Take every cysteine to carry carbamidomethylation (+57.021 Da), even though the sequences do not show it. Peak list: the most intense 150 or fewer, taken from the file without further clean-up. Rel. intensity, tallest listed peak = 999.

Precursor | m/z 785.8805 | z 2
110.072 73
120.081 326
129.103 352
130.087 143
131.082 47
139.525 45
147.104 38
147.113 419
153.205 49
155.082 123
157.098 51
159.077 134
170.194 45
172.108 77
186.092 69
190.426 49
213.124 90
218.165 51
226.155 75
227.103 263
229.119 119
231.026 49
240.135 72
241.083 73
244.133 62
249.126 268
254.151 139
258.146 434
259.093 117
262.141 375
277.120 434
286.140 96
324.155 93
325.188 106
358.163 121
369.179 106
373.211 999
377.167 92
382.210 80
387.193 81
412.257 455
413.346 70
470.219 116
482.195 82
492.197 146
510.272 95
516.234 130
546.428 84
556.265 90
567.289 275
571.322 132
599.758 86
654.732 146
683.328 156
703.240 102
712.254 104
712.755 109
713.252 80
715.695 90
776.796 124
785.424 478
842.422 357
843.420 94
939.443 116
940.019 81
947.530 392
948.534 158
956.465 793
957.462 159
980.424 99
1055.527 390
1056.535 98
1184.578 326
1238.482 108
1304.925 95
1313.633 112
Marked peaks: 110.072 = imm H, 120.081 = imm F, 129.103 = y1-H2O, 130.087 = y1-NH3, 131.082 = a2, 147.113 = y1, 157.098 = int GV, 159.077 = b2, 227.103 = int PE, 229.119 = int VE, 240.135 = b3-H2O, 241.083 = int EE-H2O, 258.146 = b3, 259.093 = int EE, 286.140 = int GVE, 358.163 = int VEE, 369.179 = b4-H2O, 373.211 = y3, 387.193 = b4, 470.219 = y8-NH3 2+, 510.272 = y4, 516.234 = b5, 567.289 = y5, 842.422 = y7, 843.420 = y7 isotope, 939.443 = y8-NH3, 956.465 = y8, 957.462 = y8 isotope, 1055.527 = y9, 1056.535 = y9 isotope, 1184.578 = y10, 1313.633 = y11
Leading candidate: TGVEEVNFQGHPEK (prob. 99%)
PTMs: none
Elemental formula: C68H103N19O24
Theoretical neutral mass: 1569.7423 Da
Precursor mass error: +2.6 ppm
Share of listed intensity explained: 55%
Bonds covered: 10 of 13
Species: Homo sapiens
Residues the ladder does not order: T1-G2, F8-Q9, P12-E13

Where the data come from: Source organism: Homo sapiens. Spectra were acquired by HCD fragmentation.